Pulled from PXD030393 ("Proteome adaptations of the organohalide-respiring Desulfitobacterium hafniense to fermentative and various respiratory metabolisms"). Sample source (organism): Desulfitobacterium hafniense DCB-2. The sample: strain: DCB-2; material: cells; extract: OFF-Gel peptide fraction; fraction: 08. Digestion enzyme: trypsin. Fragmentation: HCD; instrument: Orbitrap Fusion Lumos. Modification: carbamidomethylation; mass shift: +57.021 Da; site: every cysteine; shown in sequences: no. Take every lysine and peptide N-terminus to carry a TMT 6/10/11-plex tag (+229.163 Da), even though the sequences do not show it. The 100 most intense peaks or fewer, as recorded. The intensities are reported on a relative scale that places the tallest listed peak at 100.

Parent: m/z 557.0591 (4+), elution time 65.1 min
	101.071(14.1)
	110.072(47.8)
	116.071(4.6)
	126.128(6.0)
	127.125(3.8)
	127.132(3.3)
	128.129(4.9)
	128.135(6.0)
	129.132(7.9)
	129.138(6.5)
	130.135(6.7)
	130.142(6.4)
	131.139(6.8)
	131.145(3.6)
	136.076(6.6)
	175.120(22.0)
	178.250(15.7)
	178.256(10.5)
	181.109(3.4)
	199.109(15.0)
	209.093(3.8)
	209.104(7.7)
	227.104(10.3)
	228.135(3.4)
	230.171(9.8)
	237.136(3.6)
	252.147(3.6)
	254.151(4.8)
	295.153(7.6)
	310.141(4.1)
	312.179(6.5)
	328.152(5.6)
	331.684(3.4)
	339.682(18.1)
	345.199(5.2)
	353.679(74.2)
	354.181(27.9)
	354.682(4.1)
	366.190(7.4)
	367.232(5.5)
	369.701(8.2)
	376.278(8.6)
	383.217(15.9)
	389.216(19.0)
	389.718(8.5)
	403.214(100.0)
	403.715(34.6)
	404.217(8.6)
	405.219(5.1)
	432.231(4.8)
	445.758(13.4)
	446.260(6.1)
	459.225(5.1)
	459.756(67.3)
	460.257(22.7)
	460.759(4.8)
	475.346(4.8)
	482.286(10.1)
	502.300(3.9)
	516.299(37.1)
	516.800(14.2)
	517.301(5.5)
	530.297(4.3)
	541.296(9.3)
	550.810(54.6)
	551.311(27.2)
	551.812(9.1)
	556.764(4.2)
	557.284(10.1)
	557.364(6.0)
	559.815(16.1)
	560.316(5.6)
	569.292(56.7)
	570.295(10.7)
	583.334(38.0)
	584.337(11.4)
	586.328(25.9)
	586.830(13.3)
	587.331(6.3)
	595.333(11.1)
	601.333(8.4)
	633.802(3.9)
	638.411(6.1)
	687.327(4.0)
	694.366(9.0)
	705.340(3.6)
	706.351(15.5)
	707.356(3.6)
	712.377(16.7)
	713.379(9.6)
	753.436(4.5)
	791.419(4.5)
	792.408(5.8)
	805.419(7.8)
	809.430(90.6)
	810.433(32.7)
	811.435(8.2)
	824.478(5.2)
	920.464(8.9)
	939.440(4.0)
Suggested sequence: DSHHVILSAVQPETVAHR
Match confidence: very high, 99%
Modified residues: only the fixed ones
Formula: C94[13C]4H158N29[15N]O29
Calculated mass: 2224.1916 Da
Cleavages seen: 16 of 17
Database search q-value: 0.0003
Organism: Desulfitobacterium hafniense
Specificity: one end was not made by the enzyme
Assignments: 101.071 is Q immonium, 110.072 is H immonium, 126.128 is tag reporter, 127.125 is tag reporter, 127.132 is tag reporter, 128.129 is tag reporter, 128.135 is tag reporter, 129.132 is tag reporter, 129.138 is tag reporter, 130.135 is tag reporter, 130.142 is tag reporter, 131.139 is tag reporter, 131.145 is tag reporter, 175.120 is y(1), 181.109 is int AH-28, 199.109 is int PE-28, 209.093 is int PE-18, 209.104 is int AH, 227.104 is int PE, 228.135 is int VQ, 230.171 is intact tag, 237.136 is int HV, 295.153 is y(2)-17, 310.141 is int PET-18, 312.179 is y(2), 328.152 is int PET, 345.199 is b(1), 353.679 is b(4)^2+, 354.181 is b(4)^2+ isotope, 354.682 is b(4)^2+ 2nd isotope, 366.190 is y(3)-17, 383.217 is y(3), 403.214 is b(5)^2+, 403.715 is b(5)^2+ isotope, 404.217 is b(5)^2+ 2nd isotope, 432.231 is b(2), 459.756 is b(6)^2+, 460.257 is b(6)^2+ isotope, 460.759 is b(6)^2+ 2nd isotope, 482.286 is y(4), 516.299 is b(7)^2+, 516.800 is b(7)^2+ isotope, 517.301 is b(7)^2+ 2nd isotope, 541.296 is a(3), 550.810 is b(8)-18^2+, 551.311 is b(8)-18^2+ isotope, 551.812 is b(8)-18^2+ 2nd isotope, 559.815 is b(8)^2+, 560.316 is b(8)^2+ isotope, 569.292 is b(3), 570.295 is b(3) isotope, 583.334 is y(5), 584.337 is y(5) isotope, 586.328 is b(9)-18^2+, 586.830 is b(9)-18^2+ isotope, 587.331 is b(9)-18^2+ 2nd isotope, 595.333 is b(9)^2+, 694.366 is y(6)-18, 706.351 is b(4), 707.356 is b(4) isotope, 712.377 is y(6), 713.379 is y(6) isotope, 791.419 is y(7)-18, 792.408 is y(7)-17, 805.419 is b(5), 809.430 is y(7), 810.433 is y(7) isotope, 811.435 is y(7) 2nd isotope, 920.464 is y(8)-17